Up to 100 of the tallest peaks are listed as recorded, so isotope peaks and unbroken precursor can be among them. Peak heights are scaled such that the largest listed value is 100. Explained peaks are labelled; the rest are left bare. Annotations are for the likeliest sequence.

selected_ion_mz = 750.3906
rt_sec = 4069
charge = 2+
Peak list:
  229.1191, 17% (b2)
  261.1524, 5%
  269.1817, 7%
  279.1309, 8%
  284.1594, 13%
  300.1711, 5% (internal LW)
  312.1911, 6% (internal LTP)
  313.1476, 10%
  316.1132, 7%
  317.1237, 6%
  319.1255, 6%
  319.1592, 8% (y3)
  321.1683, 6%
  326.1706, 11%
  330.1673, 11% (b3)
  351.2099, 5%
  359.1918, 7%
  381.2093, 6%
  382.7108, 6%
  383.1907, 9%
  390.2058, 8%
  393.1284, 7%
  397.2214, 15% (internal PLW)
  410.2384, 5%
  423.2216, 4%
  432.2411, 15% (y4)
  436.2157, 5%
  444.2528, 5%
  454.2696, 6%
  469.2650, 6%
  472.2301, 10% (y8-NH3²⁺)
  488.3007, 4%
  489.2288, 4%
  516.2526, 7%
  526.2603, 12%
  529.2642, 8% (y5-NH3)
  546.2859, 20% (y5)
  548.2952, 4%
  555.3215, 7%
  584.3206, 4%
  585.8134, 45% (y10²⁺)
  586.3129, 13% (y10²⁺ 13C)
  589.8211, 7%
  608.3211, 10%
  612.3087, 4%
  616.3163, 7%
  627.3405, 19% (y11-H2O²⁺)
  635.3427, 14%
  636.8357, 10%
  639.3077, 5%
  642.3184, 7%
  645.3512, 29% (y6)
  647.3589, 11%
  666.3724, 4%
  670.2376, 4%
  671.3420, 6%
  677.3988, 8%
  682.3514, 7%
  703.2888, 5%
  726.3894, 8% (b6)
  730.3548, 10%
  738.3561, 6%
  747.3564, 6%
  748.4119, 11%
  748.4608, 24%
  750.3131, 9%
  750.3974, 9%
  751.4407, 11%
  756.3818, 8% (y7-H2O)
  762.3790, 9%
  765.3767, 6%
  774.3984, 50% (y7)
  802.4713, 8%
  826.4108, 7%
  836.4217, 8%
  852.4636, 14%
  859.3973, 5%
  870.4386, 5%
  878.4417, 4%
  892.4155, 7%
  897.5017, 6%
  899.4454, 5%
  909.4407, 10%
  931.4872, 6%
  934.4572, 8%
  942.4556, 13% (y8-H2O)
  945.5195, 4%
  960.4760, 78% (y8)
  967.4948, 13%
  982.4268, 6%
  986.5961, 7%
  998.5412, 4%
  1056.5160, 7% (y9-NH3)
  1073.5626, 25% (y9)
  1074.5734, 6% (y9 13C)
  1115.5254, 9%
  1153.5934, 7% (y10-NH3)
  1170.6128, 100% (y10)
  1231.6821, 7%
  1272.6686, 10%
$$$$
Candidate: DLTPLWEVNLN(deam)GK
Probability: 0.95
Modified residues: deamidation on N11
Chemical formula: C68H106N16O22
Calculated mass: 1498.7668 Da
Precursor mass error: -0.1 ppm
Intensity explained: 48%
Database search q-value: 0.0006
Residues whose order the peaks leave open: D1-L2, N11-K13

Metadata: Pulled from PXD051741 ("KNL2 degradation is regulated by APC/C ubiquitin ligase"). Species sampled: Arabidopsis thaliana. The sample: extract: IgG bead affinity purification, in-gel tryptic digest. Cleaved with trypsin. Source instrument: maXis.